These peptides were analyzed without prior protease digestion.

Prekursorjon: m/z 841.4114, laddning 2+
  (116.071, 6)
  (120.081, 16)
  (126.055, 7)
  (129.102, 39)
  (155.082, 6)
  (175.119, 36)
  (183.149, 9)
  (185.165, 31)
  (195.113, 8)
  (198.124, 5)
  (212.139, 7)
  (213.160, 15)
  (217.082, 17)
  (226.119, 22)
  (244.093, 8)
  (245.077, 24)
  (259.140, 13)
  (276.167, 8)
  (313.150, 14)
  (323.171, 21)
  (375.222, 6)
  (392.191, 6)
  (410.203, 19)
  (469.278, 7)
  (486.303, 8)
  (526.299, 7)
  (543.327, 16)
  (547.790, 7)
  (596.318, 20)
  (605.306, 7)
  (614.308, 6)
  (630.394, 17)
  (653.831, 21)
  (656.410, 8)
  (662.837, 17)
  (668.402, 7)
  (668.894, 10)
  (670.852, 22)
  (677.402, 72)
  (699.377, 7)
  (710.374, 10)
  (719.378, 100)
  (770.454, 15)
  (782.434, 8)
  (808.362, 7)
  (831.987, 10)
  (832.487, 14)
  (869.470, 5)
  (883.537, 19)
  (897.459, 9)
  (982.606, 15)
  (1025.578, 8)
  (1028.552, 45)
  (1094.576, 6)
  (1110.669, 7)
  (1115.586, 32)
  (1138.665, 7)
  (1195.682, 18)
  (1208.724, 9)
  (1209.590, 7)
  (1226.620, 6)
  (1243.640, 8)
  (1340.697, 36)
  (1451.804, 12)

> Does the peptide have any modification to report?
None to report.

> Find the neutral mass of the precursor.
In daltons, 1680.808, from (m/z − 1.00728) × 2.

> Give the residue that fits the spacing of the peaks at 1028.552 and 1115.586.
A residue mass of 87.032, that of serine (S), matches the observed gap of 87.034.

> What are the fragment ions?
{"y3": 375.22, "y5": 630.39, "y8": 1028.55, "y9": 1115.59, "y10": 1243.64, "y11": 1340.70, "y11++": 670.85, "y12++": 719.38, "b2": 245.08, "y10-NH3": 1226.62, "y12-H2O++": 710.37, "a2": 217.08, "internal-PQS": 313.15, "internal-PPQ": 323.17, "internal-PPQS": 410.20, "internal-PWDRVK": 782.43}

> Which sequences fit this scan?
#1 DEPPQSPWDRVKDL, 99%
Another precursor seems to contribute: VIDQSRVLNLGPITR/2 at m/z 840.99, with y1 175.12, b2 213.16, y2 276.17, y4 486.30, y5 543.33, y6 656.41, b6 699.38, y7 770.45, y8 883.54, y9 982.61, b9 1025.58, b10 1138.67, b11 1195.68